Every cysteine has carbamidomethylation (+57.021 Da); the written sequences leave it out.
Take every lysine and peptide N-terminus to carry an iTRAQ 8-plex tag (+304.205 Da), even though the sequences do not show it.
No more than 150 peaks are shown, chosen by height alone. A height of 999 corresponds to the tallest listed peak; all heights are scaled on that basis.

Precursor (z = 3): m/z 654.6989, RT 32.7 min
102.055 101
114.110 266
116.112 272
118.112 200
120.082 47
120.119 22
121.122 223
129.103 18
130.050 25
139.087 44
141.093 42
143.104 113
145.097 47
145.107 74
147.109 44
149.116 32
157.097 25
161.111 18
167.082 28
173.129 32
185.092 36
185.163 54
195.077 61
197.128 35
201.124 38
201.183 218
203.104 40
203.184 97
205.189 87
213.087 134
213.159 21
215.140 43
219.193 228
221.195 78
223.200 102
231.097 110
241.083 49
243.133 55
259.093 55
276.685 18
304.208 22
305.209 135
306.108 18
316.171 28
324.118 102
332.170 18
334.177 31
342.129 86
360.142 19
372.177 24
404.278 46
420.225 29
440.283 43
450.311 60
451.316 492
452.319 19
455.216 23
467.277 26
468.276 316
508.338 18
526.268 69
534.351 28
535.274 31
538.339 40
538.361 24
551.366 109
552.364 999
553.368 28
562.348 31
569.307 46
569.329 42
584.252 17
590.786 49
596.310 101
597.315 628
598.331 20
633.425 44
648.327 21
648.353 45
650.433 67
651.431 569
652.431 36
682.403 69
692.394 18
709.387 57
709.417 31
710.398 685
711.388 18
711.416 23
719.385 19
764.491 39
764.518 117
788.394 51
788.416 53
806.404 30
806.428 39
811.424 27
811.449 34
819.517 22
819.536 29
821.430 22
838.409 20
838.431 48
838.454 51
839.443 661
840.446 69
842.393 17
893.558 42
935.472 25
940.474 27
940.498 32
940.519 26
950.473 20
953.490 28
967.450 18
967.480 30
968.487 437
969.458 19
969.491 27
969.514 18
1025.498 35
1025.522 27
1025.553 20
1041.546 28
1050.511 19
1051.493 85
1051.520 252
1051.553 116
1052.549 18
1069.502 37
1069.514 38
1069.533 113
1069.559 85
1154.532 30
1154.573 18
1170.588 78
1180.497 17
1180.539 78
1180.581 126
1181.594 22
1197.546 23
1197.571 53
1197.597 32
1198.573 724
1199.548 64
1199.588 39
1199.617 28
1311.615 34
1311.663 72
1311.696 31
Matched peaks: 451.32: y(1)+ | 552.36: y(2)+ | 276.69: y(2)++ | 651.43: y(3)+ | 764.52: y(4)+ | 893.56: y(5)+ | 468.28: b(1)+ | 597.32: b(2)+ | 710.40: b(3)+ | 839.44: b(4)+ | 968.49: b(5)+ | 1069.53: b(6)+ | 1198.57: b(7)+ | 1311.66: b(8)+ | 534.35: y(2)-H2O+ | 633.43: y(3)-H2O+ | 692.39: b(3)-H2O+ | 821.43: b(4)-H2O+ | 950.47: b(5)-H2O+ | 1051.52: b(6)-H2O+ | 440.28: a(1)+ | 569.33: a(2)+ | 682.40: a(3)+ | 811.45: a(4)+ | 173.13: internal-VT-CO | 185.16: internal-IV-CO | 201.12: internal-VT | 203.10: internal-ET-CO | 213.09: internal-ET-H2O | 213.16: internal-IV | 215.14: internal-EL-CO | 231.10: internal-ET | 241.08: internal-EE-H2O | 243.13: internal-EL | 259.09: internal-EE | 342.13: internal-EET-H2O | 360.14: internal-EET | 372.18: internal-ELE | 102.06: imm(E) | 305.21: whole tag | 114.11: tag reporter | 116.11: tag reporter | 118.11: tag reporter | 120.12: tag reporter | 121.12: tag reporter | 452.32: y(1)+ isotope | 553.37: y(2)+ isotope | 652.43: y(3)+ isotope | 840.45: b(4)+ isotope | 969.49: b(5)+ isotope
Peptide: YELEETEIVTK
Probability: 0.99
Modifications: only the fixed ones
Molecular formula: C74[13C]14H144N18[15N]2O29
Source protein: Caldesmon 1 (CALD1, A0ABI7WYJ1)

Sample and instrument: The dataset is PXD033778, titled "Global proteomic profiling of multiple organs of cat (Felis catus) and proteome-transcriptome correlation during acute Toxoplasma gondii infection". The sample material stems from Felis catus. Conditions of this sample: time: 7 days post-infection. The sample was digested using trypsin. Spectra from TripleTOF 5600.